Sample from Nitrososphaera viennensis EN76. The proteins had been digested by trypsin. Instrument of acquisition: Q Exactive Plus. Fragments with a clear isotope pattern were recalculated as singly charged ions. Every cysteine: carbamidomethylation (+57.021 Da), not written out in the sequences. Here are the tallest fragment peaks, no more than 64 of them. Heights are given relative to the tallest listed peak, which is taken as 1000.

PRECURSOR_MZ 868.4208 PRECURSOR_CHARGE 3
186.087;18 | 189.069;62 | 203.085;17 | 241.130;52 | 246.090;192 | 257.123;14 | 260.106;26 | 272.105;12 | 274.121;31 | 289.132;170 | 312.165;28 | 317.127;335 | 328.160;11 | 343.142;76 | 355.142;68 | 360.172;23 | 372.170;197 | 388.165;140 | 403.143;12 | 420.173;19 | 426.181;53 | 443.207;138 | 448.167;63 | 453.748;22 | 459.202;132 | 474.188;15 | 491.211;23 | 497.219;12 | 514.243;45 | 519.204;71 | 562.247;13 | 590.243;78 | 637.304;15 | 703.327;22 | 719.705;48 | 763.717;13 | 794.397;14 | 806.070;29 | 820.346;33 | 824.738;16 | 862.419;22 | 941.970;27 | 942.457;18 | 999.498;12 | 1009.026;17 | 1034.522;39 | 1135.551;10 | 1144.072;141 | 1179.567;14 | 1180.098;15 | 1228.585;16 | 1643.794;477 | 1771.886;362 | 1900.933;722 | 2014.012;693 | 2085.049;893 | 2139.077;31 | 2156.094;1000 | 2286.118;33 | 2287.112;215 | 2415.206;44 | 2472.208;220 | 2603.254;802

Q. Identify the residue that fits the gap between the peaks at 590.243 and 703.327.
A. For a gap of 113.084, the match is leucine or isoleucine (L/I), with residue mass 113.084.

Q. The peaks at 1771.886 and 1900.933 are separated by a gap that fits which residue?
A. The separation is 129.047, consistent with glutamate (E) at residue mass 129.043.

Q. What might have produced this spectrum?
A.
- MGGAMAAIEKGFFQEEIRNNAYR (confidence 0.99)

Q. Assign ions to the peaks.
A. int NA (186.087), b2 (189.069), int AM (203.085), b3 (246.090), int GAM (260.106), int AMA (274.121), a4 (289.132), b4 (317.127), a5 (420.173), b5 (448.167), y7^2 (453.748), a6 (491.211), b6 (519.204), a7 (562.247), b7 (590.243), y5 (637.304), b8 (703.327), y22^3 (824.738), parent-18^3 (862.419), y15-18^2 (941.970), b10-18 (942.457), y17-17^2 (1034.522), y19-17^2 (1135.551), y19^2 (1144.072), y13 (1643.794), y14 (1771.886), y15 (1900.933), y16 (2014.012), y17 (2085.049), y18-17 (2139.077), y18 (2156.094), y19 (2287.112), y21 (2415.206), y22 (2472.208), parent (2603.254)